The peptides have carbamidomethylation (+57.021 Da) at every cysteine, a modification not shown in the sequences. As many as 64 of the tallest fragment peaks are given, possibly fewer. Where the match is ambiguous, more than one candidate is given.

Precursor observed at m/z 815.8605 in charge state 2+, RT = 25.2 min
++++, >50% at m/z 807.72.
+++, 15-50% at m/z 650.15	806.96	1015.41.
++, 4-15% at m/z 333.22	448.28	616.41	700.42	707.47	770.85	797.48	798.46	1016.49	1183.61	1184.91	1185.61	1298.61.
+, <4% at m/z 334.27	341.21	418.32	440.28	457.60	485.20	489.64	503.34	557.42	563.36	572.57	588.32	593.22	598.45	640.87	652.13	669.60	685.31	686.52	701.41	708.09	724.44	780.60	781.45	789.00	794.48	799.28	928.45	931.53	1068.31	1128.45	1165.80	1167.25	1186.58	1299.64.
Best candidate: CGDIGISIDHDDGTR
Confidence in the match: 99%
Could also be: none close
Elemental formula: C64H103N21O27S
Calculated mass: 1629.7053 Da
Precursor error: +0.7 ppm
Backbone bonds with an ion: 7 of 14
Neutral mass: 1629.706 Da
Fragment ions:
y(3) or b(3) 333.22
y(4) 448.28
b(5) 503.34
b(6)-H2O 598.45
b(6) 616.41
y(12)(2+) or b(12)(2+) 650.15
b(7)-H2O 685.31
y(6) 700.42
y(6) M+1 701.41
y(13)(2+) 707.47
y(7)-H2O 797.48
b(8)-H2O 798.46
b(8)-H2O M+1 799.28
p-H2O(2+) 806.96
p-NH3(2+) 807.72
y(8) 928.45
y(9) 1015.41
y(9) M+1 1016.49
b(11) 1183.61
y(11) 1185.61
y(11) M+1 1186.58
b(12) or y(12) 1298.61

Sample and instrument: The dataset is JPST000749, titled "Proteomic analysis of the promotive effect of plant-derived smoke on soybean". Recorded for this sample: organism: Glycine max (soybean). Digestion of the proteins employed trypsin. Tandem mass spectra were obtained on LTQ Orbitrap. Fragments were measured at unit resolution, so match them within 0.5 m/z.